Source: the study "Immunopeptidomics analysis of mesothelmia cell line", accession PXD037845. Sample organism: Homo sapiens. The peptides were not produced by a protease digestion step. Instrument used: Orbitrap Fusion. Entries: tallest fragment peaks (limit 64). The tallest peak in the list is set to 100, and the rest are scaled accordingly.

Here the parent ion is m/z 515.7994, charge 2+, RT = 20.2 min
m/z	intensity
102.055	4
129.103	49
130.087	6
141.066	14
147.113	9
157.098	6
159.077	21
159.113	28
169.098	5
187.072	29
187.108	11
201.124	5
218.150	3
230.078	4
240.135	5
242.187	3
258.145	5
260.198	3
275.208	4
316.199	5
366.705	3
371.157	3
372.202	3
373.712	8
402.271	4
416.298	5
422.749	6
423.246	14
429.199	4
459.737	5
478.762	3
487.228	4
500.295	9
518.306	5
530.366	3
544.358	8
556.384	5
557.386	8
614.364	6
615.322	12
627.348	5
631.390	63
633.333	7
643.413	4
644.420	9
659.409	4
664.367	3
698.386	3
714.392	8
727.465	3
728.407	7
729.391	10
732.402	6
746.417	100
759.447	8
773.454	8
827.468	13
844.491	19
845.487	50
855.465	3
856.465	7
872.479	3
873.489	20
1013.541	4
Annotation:
- 102.055: imm. E
- 129.103: y1-H2O
- 130.087: y1-NH3
- 147.113: y1
- 159.113: a2
- 169.098: b2-H2O
- 187.108: b2
- 201.124: y2-NH3
- 218.150: y2
- 240.135: b3-H2O
- 258.145: b3
- 402.271: y4
- 422.749: y8(2+)
- 530.366: y5
- 659.409: y6
- 773.454: y7
- 827.468: y8-NH3
- 844.491: y8
Possible peptides:
1) SVANEKALAK [high]
Mods: none | Molecular formula: C44H79N13O15 | Share of listed intensity explained: 27% | Backbone bonds with an ion: 7 of 9 | From protein: Kinesin-like protein KIF23 (KIF23, Q02241) | Position in protein: 845-854 | Organism: Homo sapiens | Measured neutral mass: 1029.584 Da